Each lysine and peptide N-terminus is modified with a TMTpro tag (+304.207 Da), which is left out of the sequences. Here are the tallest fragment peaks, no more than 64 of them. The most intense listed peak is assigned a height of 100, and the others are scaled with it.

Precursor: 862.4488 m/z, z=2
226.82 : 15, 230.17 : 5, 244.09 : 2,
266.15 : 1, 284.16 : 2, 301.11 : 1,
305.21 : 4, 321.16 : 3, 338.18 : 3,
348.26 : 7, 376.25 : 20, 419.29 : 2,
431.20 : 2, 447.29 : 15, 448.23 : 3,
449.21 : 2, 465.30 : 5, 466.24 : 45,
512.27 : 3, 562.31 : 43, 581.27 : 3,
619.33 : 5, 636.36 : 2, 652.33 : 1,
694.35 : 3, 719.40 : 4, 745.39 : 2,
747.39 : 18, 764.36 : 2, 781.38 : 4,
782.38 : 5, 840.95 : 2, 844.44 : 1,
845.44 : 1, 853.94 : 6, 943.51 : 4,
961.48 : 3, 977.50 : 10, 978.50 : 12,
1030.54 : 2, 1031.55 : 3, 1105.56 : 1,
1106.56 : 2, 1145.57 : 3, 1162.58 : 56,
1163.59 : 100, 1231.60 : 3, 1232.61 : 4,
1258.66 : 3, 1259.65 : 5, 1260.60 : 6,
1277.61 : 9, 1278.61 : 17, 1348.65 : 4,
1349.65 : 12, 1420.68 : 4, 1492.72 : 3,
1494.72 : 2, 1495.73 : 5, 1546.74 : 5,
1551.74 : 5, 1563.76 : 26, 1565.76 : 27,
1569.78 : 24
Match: AAN[+0.9840]GQPVSLDQYR
Confidence: very high
Modified residues: deamidation on N3; Monoisotopic mass: 1722.8862 Da; Precursor error: -1.8 ppm; Matched intensity: 51%; Bond coverage: 11 of 12; Protein: Glutathione peroxidase (B9G79_15750, A0A1Z3NBU9); Measured neutral mass: 1722.883 Da
Interpreted peaks:
y10 1162.58
y3 466.24
b3 562.31
b1 376.25
b5 747.39
b2 447.29
y8 M+1 978.50
y8 977.50
y11 1277.61
a1 348.26
precursor-NH3²⁺ 853.94
b4 619.33
cleaved tag 305.21
b7 943.51
y6 781.38
a5 719.40
y12 1348.65
int(PVSLD) 512.27
b10 1258.66
y4 581.27
y5 694.35
y2-NH3 321.16
y2 338.18
y3-H2O 448.23
y6-NH3 764.36
b8 1030.54
y3-NH3 449.21
a2 419.29
int(DQ) 244.09
int(PVS) 284.16
y9 1105.56
int(PVS-H2O) 266.15
b6 M+1 845.44
b6 844.44
int(N[+0.9840]GQ) 301.11

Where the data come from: Proteins were proteolysed with trypsin. Which instrument? Orbitrap Fusion Lumos.